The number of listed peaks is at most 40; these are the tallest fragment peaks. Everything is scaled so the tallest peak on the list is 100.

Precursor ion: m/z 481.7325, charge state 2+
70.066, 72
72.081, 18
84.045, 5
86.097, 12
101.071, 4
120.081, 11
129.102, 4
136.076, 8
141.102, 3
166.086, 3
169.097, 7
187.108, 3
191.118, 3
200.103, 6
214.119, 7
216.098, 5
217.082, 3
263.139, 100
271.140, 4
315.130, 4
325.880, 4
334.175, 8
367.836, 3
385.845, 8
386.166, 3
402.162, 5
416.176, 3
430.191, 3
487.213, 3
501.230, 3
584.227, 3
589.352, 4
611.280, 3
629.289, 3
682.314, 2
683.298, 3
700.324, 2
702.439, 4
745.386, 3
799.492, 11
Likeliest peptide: VNTDAQAPF
Probability correct: 0.99
Matched intensity: 80% | Bonds covered: 6 of 8 | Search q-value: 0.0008 | Peptide ends: one end was not made by the enzyme | Order not shown by the fragments: V1-N2, T3-D4
Ion assignments: imm(P) = 70.066, imm(V) = 72.081, imm(Q-NH3) = 84.045, imm(Q) = 101.071, imm(F) = 120.081, int AP-CO = 141.102, y1+ = 166.086, int AP = 169.097, int AQ = 200.103, b2+ = 214.119, int NT = 216.098, int TD = 217.082, y2+ = 263.139, int AQA = 271.140, int DAQ = 315.130, y3+ = 334.175, int DAQA = 386.166, int NTDA = 402.162, int TDAQ = 416.176, b4+ = 430.191, b5+ = 501.230, b6-H2O+ = 611.280, b6+ = 629.289, b7-H2O+ = 682.314, b7-NH3+ = 683.298, b7+ = 700.324

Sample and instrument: Organism of origin: Nitrososphaera viennensis EN76. The sample: strain: EN76; material: membrane fraction; medium: freshwater medium with ammonium chloride and pyruvate; setting: continuous bioreactor culture; extract: n-dodecyl-beta-D-maltoside solubilised membrane proteins, gel bands. Digestion was done with trypsin. What were the spectra measured on? Q Exactive HF. These are deconvoluted peaks, so an ion of higher charge, the precursor included, can appear at its 1+ m/z.